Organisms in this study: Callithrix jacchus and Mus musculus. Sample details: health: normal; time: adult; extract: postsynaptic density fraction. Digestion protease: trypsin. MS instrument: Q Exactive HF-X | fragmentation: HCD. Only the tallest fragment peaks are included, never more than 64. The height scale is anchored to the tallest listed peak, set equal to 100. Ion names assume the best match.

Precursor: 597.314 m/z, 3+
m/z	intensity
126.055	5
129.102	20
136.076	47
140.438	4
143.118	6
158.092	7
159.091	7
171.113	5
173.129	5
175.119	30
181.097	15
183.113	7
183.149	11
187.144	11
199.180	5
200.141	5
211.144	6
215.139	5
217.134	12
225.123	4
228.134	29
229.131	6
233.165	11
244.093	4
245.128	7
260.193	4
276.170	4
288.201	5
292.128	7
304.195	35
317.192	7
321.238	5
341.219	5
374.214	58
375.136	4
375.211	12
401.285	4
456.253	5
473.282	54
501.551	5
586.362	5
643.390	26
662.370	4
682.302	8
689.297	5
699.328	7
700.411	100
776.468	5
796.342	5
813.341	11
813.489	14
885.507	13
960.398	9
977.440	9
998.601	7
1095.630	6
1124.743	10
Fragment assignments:
143.12	int. IG-CO
158.09	y1-NH3
171.11	int. IG
175.12	y1
200.14	a2
228.13	b2
229.13	y2-NH3
244.09	int. NE
317.19	y3
341.22	b3
374.21	y4
375.14	int. NEM
456.25	b4
473.28	y5
586.36	y6
643.39	y7
682.30	b6-NH3
699.33	b6
700.41	y8
813.34	b7-NH3
813.49	y9
960.40	b8-NH3
977.44	b8
Plausible peptides: {"LNLDNEMFIGGLVGAAR": "99%"}
Elemental formula: C78H128N22O24S
Calculated mass: 1788.9193 Da
Backbone bonds with an ion: 12 of 16
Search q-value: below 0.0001
Source protein: Contactin-associated protein 1 (CNTNAP1, U3F7V4)
Precursor neutral mass: 1788.920 Da
Residues whose order the peaks leave open: L1-N2, N5-E6, M7-F8